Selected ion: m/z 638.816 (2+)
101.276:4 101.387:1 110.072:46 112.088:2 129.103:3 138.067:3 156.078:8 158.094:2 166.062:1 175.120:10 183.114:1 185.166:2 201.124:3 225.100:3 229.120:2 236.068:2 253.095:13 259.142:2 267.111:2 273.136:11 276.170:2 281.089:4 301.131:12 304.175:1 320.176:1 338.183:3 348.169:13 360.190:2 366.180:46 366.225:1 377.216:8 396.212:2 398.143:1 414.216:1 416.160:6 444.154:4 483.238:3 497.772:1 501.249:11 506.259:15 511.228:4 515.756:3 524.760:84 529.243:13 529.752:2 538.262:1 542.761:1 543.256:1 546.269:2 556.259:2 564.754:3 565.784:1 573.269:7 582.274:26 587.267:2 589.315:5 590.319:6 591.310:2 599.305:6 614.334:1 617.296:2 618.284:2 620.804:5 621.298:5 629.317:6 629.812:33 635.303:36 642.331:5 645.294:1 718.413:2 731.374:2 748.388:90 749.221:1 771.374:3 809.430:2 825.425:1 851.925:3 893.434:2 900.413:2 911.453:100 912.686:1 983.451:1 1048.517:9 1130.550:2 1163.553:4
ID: LDHYLEETTR (secure, 99%)
Elemental formula: C55H85N15O20; Calculated monoisotopic mass: 1275.6095 Da; Share of listed intensity explained: 85%; Bond coverage: 9 of 9; Neutral mass: 1275.617 Da; Residues whose order the peaks leave open: none
Interpreted peaks:
110.072: immonium H
112.088: immonium R-NH3
158.094: y1-NH3
175.120: y1
201.124: a2
225.100: internal DH-CO
229.120: b2
253.095: internal DH
259.142: y2-NH3
273.136: internal HY-CO
276.170: y2
301.131: internal HY
338.183: a3
348.169: b3-H2O
360.190: y3-NH3
366.180: b3
377.216: y3
414.216: internal HYL
416.160: internal DHY
501.249: a4
506.259: y4
511.228: b4-H2O
515.756: y8-H2O(2+)
524.760: y8(2+)
529.243: b4
542.761: b9-H2O(2+)
543.256: internal HYLE
573.269: y9-H2O(2+)
582.274: y9(2+)
614.334: a5
617.296: y5-H2O
618.284: y5-NH3
629.812: precursor-H2O(2+)
635.303: y5
642.331: b5
748.388: y6
771.374: b6
893.434: y7-H2O
900.413: b7
911.453: y7
983.451: b8-H2O
1048.517: y8
1163.553: y9

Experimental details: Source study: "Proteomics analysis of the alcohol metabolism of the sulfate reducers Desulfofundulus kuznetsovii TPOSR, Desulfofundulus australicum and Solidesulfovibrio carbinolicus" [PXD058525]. Sample conditions: material: cells; genotype: wild type; treatment: electron donor: ethanol; dose: 20 mM; medium: sulfate basal medium with cobalt and vitamin B12; time: mid-exponential phase. The proteins were cleaved with trypsin. Setup: Orbitrap Exploris 480, HCD.